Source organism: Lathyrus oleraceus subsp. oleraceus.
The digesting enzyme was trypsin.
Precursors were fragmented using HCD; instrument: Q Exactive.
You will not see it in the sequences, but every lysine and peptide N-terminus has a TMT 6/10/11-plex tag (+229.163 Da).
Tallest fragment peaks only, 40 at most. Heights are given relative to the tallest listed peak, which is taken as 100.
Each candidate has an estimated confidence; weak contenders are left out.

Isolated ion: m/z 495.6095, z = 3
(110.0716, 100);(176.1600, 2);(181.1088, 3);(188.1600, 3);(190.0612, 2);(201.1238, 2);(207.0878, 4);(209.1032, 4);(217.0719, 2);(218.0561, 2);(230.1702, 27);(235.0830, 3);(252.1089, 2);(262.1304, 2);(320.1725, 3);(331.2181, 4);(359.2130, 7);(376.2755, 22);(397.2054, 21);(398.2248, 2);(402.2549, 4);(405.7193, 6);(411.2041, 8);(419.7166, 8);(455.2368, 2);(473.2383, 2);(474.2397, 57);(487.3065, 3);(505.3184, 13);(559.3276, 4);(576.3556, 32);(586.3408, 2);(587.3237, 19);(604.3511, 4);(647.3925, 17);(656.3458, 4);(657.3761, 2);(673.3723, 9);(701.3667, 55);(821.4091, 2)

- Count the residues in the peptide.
  It has 9 residues.

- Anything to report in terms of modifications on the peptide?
  No, none.

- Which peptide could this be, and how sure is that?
  EDINHAAEK, probability 0.99

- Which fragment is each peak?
  376.2755: y(1), 505.3184: y(2), 576.3556: y(3), 647.3925: y(4), 359.2130: b(1), 474.2397: b(2), 587.3237: b(3), 701.3667: b(4), 419.7166: b(5)^2, 455.2368: b(6)^2, 487.3065: y(2)-18, 411.2041: b(5)-17^2, 331.2181: a(1), 559.3276: a(3), 673.3723: a(4), 181.1088: int. HA-28, 209.1032: int. HA, 252.1089: int. NH, 110.0716: immonium H, 230.1702: intact tag

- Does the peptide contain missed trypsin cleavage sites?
  None present.